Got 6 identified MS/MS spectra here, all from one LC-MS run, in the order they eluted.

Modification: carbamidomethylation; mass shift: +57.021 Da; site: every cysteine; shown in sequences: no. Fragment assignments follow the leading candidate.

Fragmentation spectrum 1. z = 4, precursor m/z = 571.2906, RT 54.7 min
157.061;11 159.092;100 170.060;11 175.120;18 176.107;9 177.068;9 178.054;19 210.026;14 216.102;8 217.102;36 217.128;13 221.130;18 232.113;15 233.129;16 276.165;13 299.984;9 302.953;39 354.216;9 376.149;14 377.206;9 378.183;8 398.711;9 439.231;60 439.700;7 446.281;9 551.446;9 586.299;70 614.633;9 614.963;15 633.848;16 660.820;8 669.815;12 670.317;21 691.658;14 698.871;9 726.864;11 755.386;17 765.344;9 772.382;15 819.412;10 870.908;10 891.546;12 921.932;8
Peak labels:
159.092 → imm(W)
586.299 → y(4)
439.231 → y(3)
175.120 → y(1)
755.386 → b(13)^2
633.848 → b(11)^2
772.382 → y(5)
376.149 → internal PYD
276.165 → y(2)
891.546 → b(8)
354.216 → b(6)^2
446.281 → b(8)^2
378.183 → y(5)-NH3^2
Peptide call: LAKHKELAPYDENWFYTR isolated at M+1 - probable
Bond coverage: 8 of 17 | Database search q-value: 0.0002 | Protein: Small ribosomal subunit protein eS19 (RPS19, P39019) | Taxon: Homo sapiens

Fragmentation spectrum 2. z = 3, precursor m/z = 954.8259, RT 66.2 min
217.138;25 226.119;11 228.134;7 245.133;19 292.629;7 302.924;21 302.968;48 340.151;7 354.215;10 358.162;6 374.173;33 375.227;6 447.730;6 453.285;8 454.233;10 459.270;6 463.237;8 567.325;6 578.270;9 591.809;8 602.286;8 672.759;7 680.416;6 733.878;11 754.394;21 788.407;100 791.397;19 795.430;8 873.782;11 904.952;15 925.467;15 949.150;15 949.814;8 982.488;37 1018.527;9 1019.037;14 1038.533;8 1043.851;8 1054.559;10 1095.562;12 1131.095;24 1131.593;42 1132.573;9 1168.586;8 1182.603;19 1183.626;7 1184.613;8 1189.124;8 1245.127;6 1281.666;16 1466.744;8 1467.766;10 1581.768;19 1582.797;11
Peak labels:
788.407 → y(8)
1131.593 → y(23)^2 M+1
982.488 → y(10)
374.173 → b(3)
217.138 → a(2)
1131.095 → y(23)^2
1182.603 → y(12)
1581.768 → b(15)
245.133 → b(2)
791.397 → b(15)^2
1281.666 → b(11)
904.952 → y(19)^2
949.150 → precursor-NH3^3
925.467 → y(9)
1019.037 → y(21)^2 M+1
1095.562 → y(11)
733.878 → y(16)^2
226.119 → internal PQ
354.215 → internal PQK
454.233 → y(9)-H2O^2
1054.559 → b(9)
1018.527 → y(21)^2
578.270 → y(6)
591.809 → y(12)^2
463.237 → y(9)^2
1466.744 → y(16)
602.286 → b(5)
1168.586 → b(10)
228.134 → internal NI
340.151 → internal EID-H2O
1245.127 → y(25)^2
567.325 → internal PQKVN
358.162 → internal EID
Peptide call: MLEIDPQKVNIN[Deamidated]GGAVSLGHPIGMSGAR - probable
Bond coverage: 15 of 27 | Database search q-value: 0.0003 | Protein: Acetyl-CoA acetyltransferase, mitochondrial (ACAT1, P24752) | Taxon: Homo sapiens

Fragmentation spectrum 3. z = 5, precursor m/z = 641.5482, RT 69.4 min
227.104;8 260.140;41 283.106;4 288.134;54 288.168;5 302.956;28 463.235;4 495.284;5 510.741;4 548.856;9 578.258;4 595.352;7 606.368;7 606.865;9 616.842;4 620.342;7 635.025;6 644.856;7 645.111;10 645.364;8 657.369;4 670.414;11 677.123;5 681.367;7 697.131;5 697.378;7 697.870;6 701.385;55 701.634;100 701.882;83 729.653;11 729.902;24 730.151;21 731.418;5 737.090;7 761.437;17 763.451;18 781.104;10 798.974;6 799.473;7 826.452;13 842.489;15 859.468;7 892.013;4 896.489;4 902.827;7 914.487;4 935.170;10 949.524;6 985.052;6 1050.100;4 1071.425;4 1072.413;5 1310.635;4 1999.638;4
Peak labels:
288.134 → b(2)
260.140 → a(2)
763.451 → y(12)^2
842.489 → y(14)^2
826.452 → y(21)^3
670.414 → y(11)^2
548.856 → y(9)^2
606.865 → y(10)^2 M+1
606.368 → y(10)^2
859.468 → y(22)^3
799.473 → y(13)^2 M+1
949.524 → y(16)^2
798.974 → y(13)^2
985.052 → y(17)^2
892.013 → y(15)^2
578.258 → internal PEVHD
Peptide call: TWIPEVHDQKADVSAWKDLFVPRPVLR isolated at M+1 - probable
Bond coverage: 12 of 26 | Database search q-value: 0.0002 | Protein: ATP-dependent RNA helicase DDX24 (DDX24, Q9GZR7) | Taxon: Homo sapiens

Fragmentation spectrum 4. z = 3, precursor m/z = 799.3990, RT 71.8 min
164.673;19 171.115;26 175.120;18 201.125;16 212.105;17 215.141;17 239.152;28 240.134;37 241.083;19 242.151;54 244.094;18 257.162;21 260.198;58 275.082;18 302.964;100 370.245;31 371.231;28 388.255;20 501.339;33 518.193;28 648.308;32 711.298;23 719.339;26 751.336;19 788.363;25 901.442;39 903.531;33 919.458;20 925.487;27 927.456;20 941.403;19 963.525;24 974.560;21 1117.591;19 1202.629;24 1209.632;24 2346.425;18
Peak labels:
260.198 → y(2)
242.151 → internal GLA
901.442 → b(9)-H2O
903.531 → y(8)
501.339 → y(4)
648.308 → b(6)
370.245 → y(3)-H2O
518.193 → b(5)-NH3
371.231 → y(3)-NH3
719.339 → b(7)
788.363 → b(8)-H2O
974.560 → y(9)
919.458 → b(9)
388.255 → y(3)
Peptide call: QGEYGLASICNGGGGASAMLIQKL isolated at M+1 - probable
Bond coverage: 8 of 23 | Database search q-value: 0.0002 | Protein: Acetyl-CoA acetyltransferase, mitochondrial (ACAT1, P24752) | Taxon: Homo sapiens

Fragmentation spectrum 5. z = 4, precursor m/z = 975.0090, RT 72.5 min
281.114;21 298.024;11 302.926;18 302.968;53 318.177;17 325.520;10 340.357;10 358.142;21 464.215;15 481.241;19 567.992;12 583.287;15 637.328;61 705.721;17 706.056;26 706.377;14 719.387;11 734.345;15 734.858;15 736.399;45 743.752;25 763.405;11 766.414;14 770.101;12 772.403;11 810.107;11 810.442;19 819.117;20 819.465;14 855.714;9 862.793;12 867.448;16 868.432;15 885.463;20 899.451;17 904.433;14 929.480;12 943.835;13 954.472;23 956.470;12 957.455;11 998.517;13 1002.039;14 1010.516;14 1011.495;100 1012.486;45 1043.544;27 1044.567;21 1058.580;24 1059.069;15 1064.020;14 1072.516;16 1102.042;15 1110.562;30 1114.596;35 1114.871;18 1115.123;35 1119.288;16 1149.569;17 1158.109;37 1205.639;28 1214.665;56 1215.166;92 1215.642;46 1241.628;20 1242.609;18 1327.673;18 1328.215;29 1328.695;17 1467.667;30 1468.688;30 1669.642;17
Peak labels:
1011.495 → y(10)
1215.166 → b(21)^2 M+1
637.328 → y(6)
1214.665 → b(21)^2
736.399 → y(7)
1158.109 → b(20)^2
1110.562 → y(11)
1205.639 → b(21)-H2O^2
954.472 → y(9)
358.142 → internal PME
885.463 → b(23)^3
481.241 → y(4)
810.442 → b(21)^3 M+1
318.177 → y(3)
867.448 → y(8)
583.287 → internal PPMEK
734.345 → y(14)^2
464.215 → y(4)-NH3
772.403 → b(20)^3
810.107 → b(21)^3
Peptide call: EAPPMEKPEVVKTHLRDMIILPEMVGSMVGVYNGK isolated at M+2 - probable
Bond coverage: 11 of 34 | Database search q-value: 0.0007 | Protein: Small ribosomal subunit protein uS19 (RPS15, P62841) | Taxon: Homo sapiens

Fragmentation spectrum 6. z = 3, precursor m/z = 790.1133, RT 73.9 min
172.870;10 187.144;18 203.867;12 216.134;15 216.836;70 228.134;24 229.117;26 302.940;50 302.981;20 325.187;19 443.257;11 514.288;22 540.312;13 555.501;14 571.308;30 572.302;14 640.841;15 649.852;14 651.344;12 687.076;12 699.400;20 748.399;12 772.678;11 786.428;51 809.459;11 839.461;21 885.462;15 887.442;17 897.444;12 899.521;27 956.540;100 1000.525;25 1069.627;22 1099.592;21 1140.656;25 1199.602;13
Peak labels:
956.540 → y(10)
786.428 → y(8)
571.308 → y(6)
899.521 → y(9)
229.117 → y(2)-H2O
1140.656 → y(12)
1000.525 → b(10)
228.134 → internal VQ
514.288 → y(5)
1069.627 → y(11)
1099.592 → b(11)
699.400 → y(7)
325.187 → internal GPGL
187.144 → a(2)
887.442 → b(9)
216.134 → internal KS
640.841 → b(13)-H2O^2
649.852 → b(13)^2
Peptide call: TLKSGLGDDLVQALGLSKGPGLEV isolated at M+1 - probable
Bond coverage: 11 of 23 | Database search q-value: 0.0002 | Protein: FH1/FH2 domain-containing protein 1 (FHOD1, Q9Y613) | Taxon: Homo sapiens

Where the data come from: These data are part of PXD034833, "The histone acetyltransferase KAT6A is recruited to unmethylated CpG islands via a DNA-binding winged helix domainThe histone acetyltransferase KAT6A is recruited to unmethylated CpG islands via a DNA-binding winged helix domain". Source species: Homo sapiens. Affinity purification–mass spectrometry to identify interaction partners of the histone acetyltransferase KAT6A. FLAG-HA-tagged wild-type KAT6A, a winged helix WH1 KQ-AA DNA-binding mutant and a FLAG-HA-GFP control were stably expressed in HEK293 cells and immunoprecipitated, in biological triplicates. Whole cell NP-40 extracts; FLAG M2 agarose immunoprecipitation; on-bead trypsin digestion after reduction/alkylation; nanoLC C18 25 cm, 50-min gradient; Q Exactive HF data-dependent top10 acquisition, label free. Sample conditions: strain: HEK293; material: cells; extract: FLAG immunoprecipitation. Digestion protease: trypsin. Spectra were recorded on Q Exactive HF using HCD fragmentation.